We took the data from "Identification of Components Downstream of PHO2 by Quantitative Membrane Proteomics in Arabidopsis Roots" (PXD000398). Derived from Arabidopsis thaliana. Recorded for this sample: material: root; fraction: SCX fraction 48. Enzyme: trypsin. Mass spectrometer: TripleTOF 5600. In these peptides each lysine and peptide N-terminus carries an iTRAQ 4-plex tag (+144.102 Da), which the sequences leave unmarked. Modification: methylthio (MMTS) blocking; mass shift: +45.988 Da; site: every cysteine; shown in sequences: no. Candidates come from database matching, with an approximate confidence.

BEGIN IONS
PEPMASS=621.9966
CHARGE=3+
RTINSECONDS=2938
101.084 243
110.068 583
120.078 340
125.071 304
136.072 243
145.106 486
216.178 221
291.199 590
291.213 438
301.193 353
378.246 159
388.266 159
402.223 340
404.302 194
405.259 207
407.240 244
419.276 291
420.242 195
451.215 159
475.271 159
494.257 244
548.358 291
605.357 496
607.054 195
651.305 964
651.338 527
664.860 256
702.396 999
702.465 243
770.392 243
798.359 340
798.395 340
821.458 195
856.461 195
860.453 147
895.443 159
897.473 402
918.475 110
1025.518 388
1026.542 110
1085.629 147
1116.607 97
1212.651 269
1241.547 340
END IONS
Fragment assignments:
* 291.21 = y(1) +K
* 419.28 = y(2) +Q
* 605.36 = y(3) +W
* 702.40 = y(4) +P
* 420.24 = y(5)(2+) +H
* 664.86 = y(9)(2+)
* 407.24 = b(2) +VY
* 651.31 = b(4) +ED
* 798.40 = b(5) +F
* 1025.52 = b(7) +VQ
* 770.39 = a(5)
* 120.08 = immonium F
Assignment: VYEDFVQHPWQK
Match probability: 99%
Mods: only the fixed ones | Chemical formula: C83[13C]6H126N20[15N]2O22 | Calculated mass: 1862.9559 Da | Neutral mass: 1862.968 Da